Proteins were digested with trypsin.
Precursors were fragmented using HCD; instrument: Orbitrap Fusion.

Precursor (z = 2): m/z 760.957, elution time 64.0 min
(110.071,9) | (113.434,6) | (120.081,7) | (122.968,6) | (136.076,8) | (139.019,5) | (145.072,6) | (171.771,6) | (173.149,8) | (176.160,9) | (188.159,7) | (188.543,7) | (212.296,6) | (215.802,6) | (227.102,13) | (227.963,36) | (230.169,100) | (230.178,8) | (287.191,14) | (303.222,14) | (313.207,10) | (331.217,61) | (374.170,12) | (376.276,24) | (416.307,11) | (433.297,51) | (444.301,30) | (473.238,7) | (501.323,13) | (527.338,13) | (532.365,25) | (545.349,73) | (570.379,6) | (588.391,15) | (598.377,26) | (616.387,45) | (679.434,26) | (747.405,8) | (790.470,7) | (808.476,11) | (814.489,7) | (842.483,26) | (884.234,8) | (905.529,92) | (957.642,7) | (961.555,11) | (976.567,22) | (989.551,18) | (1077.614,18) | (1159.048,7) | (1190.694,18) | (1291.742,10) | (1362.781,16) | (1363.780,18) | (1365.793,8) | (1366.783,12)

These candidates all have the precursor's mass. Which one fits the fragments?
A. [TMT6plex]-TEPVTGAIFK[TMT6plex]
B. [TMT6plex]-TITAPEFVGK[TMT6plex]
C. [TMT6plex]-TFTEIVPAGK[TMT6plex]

Best fit: B
Totals of matched b and y ions: 3 for A, 15 for B and 4 for C.

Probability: 99%
Peak labels:
376.28,y1+ +K[TMT6plex]
433.30,y2+ +G
532.37,y3+ +V
679.43,y4+ +F
808.48,y5+ +E
905.53,y6+ +P
976.57,y7+ +A
1077.61,y8+ +T
1190.69,y9+ +I
331.22,b1+ +[TMT6plex]-T
444.30,b2+ +I
545.35,b3+ +T
616.39,b4+ +A
842.48,b6+ +PE
989.55,b7+ +F
790.47,y5-H2O+
527.34,b3-H2O+
598.38,b4-H2O+
303.22,a1+
416.31,a2+
588.39,a4+
814.49,a6+
961.56,a7+
227.10,int. PE
374.17,int. PEF
473.24,int. PEFV
120.08,imm. F
230.17,intact tag